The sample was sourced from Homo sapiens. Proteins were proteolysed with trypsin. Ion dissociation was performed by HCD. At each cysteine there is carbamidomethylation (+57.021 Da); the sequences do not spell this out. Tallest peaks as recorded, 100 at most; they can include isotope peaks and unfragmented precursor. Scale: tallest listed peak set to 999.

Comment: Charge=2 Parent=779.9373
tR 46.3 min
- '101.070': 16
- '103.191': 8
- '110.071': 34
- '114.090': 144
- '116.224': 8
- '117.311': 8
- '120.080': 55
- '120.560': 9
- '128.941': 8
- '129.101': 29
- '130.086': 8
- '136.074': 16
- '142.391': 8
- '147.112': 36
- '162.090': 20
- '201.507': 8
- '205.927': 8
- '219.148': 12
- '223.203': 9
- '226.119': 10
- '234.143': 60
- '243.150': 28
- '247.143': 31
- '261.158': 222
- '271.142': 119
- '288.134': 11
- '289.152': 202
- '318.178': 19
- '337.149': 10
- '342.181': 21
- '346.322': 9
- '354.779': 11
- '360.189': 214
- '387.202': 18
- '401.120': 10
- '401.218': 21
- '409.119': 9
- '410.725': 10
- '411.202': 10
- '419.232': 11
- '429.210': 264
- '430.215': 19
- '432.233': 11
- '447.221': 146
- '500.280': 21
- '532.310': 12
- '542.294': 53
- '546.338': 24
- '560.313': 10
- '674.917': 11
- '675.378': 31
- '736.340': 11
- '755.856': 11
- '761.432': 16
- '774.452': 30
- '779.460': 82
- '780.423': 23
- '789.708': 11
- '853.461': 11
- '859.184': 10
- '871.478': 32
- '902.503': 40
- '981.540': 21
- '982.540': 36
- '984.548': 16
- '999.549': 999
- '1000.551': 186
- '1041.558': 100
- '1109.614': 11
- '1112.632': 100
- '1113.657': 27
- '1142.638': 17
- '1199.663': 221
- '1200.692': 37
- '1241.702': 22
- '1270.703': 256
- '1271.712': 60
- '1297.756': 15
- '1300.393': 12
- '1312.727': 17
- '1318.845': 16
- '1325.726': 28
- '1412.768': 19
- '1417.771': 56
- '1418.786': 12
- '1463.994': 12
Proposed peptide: (ac)-VFASLPQVERGVSK (0.99)
PTMs: acetylation on the N-terminus; Formula: C70H115N19O21; Monoisotopic mass: 1557.8515 Da; Error: +5.5 ppm; Backbone bonds with an ion: 11 of 13; Taxon: Homo sapiens; Measured neutral mass: 1557.860 Da; Residues whose order the peaks leave open: R10-V12
Peak assignments: 147.112 is y1, 234.143 is y2, 546.338 is y5, 675.378 is y6, 774.452 is y7, 902.503 is y8, 999.549 is y9, 500.280 is y9++, 1112.632 is y10, 1199.663 is y11, 1270.703 is y12, 1417.771 is y13, 289.152 is b2, 360.189 is b3, 447.221 is b4, 560.313 is b5, 1325.726 is b12, 1412.768 is b13, 129.101 is y1-H2O, 130.086 is y1-NH3, 981.540 is y9-H2O, 982.540 is y9-NH3, 271.142 is b2-H2O, 342.181 is b3-H2O, 429.210 is b4-H2O, 542.294 is b5-H2O, 114.090 is a1, 261.158 is a2, 532.310 is a5, 226.119 is int(PQ), 101.070 is imm(Q), 120.080 is imm(F), 430.215 is b4-H2O isotope, 1000.551 is y9 isotope, 1271.712 is y12 isotope, 1418.786 is y13 isotope